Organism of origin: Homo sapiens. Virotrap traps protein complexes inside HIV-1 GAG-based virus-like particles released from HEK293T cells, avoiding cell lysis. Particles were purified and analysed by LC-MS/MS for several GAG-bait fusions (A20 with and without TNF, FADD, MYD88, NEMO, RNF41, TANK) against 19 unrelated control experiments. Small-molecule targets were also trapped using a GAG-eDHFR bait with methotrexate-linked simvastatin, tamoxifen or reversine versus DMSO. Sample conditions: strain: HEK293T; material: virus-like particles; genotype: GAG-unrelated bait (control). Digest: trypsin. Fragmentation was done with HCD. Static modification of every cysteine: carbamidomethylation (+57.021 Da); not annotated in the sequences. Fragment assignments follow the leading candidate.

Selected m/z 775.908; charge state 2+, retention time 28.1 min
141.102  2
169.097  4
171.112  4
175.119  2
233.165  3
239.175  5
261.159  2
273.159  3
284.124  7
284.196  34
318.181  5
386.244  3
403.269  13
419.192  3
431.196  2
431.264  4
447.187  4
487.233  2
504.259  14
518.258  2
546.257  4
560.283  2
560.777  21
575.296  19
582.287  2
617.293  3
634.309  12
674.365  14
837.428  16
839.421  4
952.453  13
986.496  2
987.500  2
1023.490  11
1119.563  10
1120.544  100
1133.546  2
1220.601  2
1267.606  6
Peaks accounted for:
mz,ion
175.12,y1
504.26,y4
575.30,y5
674.37,y6
837.43,y7
952.45,y8
1023.49,y9
1120.54,y10
560.78,y10^2
1267.61,y11
634.31,y11^2
171.11,b2
284.20,b3
431.26,b4
487.23,y4-NH3
403.27,a4
141.10,PA-CO internal
169.10,PA internal
233.17,LF-CO internal
261.16,LF internal
284.12,PAN[Deamidated] internal
318.18,GLF internal
447.19,PAN[Deamidated]Y internal
546.26,PAN[Deamidated]YV internal
617.29,PAN[Deamidated]YVA internal
Peptide: LGLFPAN[Deamidated]YVAPMTR (0.99)
Modifications: deamidation on N7 | Protein's organism: Homo sapiens | Observed mass: 1549.801 Da | Residues the ladder does not order: L1-G2, P11-T13